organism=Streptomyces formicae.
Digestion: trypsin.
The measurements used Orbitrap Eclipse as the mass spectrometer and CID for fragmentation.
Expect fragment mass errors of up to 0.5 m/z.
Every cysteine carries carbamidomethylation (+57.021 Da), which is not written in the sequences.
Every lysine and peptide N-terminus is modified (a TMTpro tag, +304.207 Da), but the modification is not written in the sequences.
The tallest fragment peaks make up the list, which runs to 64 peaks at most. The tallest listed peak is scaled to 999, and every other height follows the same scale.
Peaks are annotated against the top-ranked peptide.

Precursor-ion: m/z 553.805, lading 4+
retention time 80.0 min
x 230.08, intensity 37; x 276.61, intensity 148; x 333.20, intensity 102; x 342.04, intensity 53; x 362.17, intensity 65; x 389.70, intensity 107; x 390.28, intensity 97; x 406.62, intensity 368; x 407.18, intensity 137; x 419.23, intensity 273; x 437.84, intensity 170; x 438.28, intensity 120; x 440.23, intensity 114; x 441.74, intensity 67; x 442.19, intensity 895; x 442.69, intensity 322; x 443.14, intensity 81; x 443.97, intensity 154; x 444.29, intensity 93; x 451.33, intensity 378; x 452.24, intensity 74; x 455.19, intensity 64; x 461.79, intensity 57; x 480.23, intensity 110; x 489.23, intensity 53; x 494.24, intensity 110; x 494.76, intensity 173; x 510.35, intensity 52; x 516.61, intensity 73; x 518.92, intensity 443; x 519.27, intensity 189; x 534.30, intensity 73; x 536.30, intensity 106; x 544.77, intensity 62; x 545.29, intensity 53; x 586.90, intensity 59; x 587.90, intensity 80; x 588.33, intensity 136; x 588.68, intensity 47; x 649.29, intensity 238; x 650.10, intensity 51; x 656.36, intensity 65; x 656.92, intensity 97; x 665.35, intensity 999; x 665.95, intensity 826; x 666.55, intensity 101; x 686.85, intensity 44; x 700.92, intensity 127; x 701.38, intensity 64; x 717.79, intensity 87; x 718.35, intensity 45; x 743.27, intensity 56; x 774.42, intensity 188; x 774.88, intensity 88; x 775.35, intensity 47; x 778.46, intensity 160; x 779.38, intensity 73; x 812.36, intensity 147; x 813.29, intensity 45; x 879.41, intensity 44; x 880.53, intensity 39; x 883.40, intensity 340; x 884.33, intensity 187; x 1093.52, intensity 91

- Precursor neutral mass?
  2211.191 Da. Working: subtract the proton mass 1.00728 from the m/z, then multiply by 4.

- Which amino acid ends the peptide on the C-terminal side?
  The residue is lysine (K).

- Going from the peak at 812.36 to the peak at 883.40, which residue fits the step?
  The peaks are 71.04 apart, matching alanine (A) with residue mass 71.04.

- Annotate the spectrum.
  276.61 y2^2, 333.20 y3^2, 389.70 y4^2, 442.19 b5^2, 451.33 y1, 452.24 y1+i, 586.90 b8-H2O^2, 649.29 b3, 650.10 b3+i, 656.36 y9-H2O^2, 665.35 y3 or y9^2, 700.92 y10^2, 717.79 b10^2, 774.42 b11^2, 778.46 y4, 779.38 y4+i, 812.36 b4, 813.29 b4+i, 883.40 b5, 884.33 b5+i, 1093.52 b7

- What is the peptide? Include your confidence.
  DNDYAPIPDEIITK, probability 99%

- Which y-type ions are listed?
  y1, y2, y3, y4 and y10.

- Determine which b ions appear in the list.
  b3, b4, b5, b7, b10 and b11.

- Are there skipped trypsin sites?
  The peptide contains none.

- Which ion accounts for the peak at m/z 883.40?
  The ion observed at m/z 883.40 is b5. It represents the first 5 residues (DNDYA), charge 1+.